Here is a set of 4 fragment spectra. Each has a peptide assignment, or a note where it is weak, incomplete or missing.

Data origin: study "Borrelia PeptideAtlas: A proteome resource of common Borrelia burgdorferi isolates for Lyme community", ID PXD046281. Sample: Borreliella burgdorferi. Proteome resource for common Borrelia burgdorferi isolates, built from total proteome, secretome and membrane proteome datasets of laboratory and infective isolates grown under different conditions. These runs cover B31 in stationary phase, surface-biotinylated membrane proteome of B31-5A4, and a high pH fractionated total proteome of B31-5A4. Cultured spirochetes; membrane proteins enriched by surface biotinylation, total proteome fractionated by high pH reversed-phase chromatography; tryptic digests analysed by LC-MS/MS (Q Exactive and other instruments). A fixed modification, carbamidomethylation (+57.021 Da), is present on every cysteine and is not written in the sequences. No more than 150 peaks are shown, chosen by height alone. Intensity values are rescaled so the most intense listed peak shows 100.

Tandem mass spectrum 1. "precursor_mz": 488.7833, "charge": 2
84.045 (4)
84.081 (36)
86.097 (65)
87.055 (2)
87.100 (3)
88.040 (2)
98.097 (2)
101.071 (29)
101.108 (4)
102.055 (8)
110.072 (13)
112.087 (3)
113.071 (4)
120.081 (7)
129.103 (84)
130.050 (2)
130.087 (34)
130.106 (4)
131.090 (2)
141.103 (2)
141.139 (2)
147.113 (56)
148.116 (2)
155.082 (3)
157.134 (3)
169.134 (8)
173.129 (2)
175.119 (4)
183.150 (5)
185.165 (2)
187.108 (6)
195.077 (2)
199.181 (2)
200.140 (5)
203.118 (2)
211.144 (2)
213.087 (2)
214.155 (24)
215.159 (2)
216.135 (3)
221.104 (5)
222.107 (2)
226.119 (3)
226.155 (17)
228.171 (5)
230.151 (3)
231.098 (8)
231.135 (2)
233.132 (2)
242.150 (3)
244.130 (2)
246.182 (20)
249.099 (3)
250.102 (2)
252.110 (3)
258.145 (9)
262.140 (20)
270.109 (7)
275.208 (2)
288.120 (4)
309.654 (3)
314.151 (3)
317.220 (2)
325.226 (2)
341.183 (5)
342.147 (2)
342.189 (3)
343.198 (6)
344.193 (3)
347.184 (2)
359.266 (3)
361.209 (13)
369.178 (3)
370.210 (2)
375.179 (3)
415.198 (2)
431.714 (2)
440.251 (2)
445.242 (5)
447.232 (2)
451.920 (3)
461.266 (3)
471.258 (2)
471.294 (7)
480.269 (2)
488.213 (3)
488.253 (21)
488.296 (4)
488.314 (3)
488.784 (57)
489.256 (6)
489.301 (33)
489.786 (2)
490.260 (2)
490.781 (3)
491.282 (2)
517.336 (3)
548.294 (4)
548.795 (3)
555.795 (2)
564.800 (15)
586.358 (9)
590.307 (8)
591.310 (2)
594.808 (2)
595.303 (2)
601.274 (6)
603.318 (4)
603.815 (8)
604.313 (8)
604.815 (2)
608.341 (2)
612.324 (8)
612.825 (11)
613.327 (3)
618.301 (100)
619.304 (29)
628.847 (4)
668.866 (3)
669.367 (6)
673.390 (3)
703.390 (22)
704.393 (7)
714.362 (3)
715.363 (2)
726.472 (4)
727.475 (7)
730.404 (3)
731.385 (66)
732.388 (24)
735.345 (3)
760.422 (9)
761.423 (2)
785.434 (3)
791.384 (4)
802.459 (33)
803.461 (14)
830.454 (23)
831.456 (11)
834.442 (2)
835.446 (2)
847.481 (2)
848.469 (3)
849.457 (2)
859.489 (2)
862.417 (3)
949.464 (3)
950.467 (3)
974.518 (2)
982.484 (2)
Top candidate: no confident match

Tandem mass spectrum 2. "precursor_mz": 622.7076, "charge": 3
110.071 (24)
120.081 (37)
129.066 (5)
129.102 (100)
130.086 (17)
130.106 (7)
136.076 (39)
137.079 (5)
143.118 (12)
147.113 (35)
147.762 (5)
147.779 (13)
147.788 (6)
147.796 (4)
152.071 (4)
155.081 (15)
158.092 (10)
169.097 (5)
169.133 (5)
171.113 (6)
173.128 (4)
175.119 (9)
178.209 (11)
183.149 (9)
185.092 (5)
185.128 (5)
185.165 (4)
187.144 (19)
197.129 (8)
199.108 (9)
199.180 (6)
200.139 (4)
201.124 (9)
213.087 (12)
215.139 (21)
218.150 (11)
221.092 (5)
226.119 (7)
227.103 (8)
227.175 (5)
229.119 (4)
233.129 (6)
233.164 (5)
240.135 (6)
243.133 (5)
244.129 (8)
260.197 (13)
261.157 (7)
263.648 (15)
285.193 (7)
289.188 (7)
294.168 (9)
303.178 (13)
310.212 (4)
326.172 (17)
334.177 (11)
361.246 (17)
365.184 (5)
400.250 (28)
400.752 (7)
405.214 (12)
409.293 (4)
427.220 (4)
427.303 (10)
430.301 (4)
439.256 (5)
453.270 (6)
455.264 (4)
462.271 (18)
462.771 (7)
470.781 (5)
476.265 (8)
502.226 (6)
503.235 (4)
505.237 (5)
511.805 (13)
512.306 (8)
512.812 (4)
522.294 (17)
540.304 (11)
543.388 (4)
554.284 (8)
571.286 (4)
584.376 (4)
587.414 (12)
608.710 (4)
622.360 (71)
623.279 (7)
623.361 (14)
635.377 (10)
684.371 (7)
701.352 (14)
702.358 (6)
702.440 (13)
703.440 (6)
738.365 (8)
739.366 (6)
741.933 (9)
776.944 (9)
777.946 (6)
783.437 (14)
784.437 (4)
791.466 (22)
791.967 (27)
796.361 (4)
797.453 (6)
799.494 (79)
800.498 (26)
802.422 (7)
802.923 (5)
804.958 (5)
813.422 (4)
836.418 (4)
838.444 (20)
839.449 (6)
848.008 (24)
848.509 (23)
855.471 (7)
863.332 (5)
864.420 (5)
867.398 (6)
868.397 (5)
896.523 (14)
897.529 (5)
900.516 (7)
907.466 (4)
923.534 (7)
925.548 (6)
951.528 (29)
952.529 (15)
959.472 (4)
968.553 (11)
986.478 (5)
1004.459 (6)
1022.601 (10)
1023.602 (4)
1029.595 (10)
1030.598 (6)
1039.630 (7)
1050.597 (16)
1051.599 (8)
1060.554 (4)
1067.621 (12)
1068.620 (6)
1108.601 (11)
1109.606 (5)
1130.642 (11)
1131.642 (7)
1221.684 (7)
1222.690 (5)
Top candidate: unknown

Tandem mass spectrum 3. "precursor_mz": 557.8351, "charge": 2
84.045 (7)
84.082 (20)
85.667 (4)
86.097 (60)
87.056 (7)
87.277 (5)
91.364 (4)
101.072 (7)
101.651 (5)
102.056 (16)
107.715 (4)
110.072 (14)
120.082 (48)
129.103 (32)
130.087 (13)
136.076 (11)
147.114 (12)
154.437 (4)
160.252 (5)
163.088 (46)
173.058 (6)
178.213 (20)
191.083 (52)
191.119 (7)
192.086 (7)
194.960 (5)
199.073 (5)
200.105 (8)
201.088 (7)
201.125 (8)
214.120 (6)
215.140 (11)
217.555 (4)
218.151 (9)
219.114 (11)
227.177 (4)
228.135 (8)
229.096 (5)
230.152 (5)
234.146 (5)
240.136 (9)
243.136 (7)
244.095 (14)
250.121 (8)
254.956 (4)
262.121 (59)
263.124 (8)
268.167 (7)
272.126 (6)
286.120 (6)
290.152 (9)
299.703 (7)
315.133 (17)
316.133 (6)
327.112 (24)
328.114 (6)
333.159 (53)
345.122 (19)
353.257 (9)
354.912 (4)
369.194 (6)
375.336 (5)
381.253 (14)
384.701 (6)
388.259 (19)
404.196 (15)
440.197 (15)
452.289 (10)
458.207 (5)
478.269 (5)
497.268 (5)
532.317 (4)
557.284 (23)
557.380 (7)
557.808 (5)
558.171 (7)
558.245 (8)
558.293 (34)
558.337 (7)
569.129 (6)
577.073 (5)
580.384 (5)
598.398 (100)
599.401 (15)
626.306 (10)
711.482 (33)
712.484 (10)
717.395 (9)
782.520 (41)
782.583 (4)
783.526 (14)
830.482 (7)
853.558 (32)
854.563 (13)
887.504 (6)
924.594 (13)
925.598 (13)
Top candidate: [Acetyl]-FAAAIPIGLAK via the M+1 peak (90%)
Interpreted peaks: 147.114 (y1 +K) | 218.151 (y2 +A) | 388.259 (y4 +GL) | 598.398 (y6 +PI) | 299.703 (y6++) | 711.482 (y7 +I) | 782.520 (y8 +A) | 853.558 (y9 +A) | 924.594 (y10 +A) | 129.103 (y1-H2O) | 130.087 (y1-NH3) | 201.125 (y2-NH3) | 214.120 (AAA internal) | 268.167 (PIG internal) | 381.253 (IPIG internal) | 452.289 (PIGLA internal) | 84.082 (immonium K-NH3) | 86.097 (immonium L/I) | 120.082 (immonium F) | 599.401 (y6 isotope) | 712.484 (y7 isotope) | 783.526 (y8 isotope) | 854.563 (y9 isotope) | 925.598 (y10 isotope)

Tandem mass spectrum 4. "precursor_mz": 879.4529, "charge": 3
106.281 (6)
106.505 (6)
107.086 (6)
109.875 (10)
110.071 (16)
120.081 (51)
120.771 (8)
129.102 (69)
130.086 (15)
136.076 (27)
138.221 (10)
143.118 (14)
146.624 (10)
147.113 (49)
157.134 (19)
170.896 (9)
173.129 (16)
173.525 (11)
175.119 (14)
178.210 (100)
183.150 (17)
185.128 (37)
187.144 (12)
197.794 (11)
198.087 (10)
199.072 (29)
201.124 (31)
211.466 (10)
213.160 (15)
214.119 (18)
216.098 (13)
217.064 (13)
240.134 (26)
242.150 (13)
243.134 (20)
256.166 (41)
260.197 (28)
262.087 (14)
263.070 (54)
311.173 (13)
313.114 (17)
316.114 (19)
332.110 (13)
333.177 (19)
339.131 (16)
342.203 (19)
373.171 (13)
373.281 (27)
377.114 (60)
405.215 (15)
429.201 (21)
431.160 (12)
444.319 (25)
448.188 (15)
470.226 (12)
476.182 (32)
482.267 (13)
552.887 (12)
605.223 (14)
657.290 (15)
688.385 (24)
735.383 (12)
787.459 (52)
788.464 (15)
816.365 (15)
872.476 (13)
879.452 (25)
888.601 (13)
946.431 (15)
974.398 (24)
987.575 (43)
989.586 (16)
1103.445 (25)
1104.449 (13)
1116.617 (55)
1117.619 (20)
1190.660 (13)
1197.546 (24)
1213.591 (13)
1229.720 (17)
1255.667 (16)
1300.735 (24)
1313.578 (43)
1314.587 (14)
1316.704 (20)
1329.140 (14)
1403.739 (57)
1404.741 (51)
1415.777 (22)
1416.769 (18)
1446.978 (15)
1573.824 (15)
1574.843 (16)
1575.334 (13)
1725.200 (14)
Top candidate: M[Oxidation]DNVELVFEKDALESIVDEAILK (99%)
Interpreted peaks: 147.113 (y1 +K) | 260.197 (y2 +L) | 373.281 (y3 +I) | 187.144 (y3++) | 444.319 (y4 +A) | 688.385 (y6 +DE) | 787.459 (y7 +V) | 987.575 (y9 +SI) | 1116.617 (y10 +E) | 1300.735 (y12 +AL) | 1415.777 (y13 +D) | 263.070 (b2 +M[Oxidation]D) | 377.114 (b3 +N) | 476.182 (b4 +V) | 605.223 (b5 +E) | 129.102 (y1-H2O) | 130.086 (y1-NH3) | 199.072 (b2-CH4SO) | 313.114 (b3-CH4SO) | 946.431 (b8-H2O) | 448.188 (a4) | 879.452 (precursor+++) | 316.114 (DEA internal) | 342.203 (VEL internal) | 373.171 (EKD internal) | 405.215 (FEK internal) | 429.201 (DALE internal) | 120.081 (immonium F) | 788.464 (y7 isotope) | 1117.619 (y10 isotope) | 1416.769 (y13 isotope)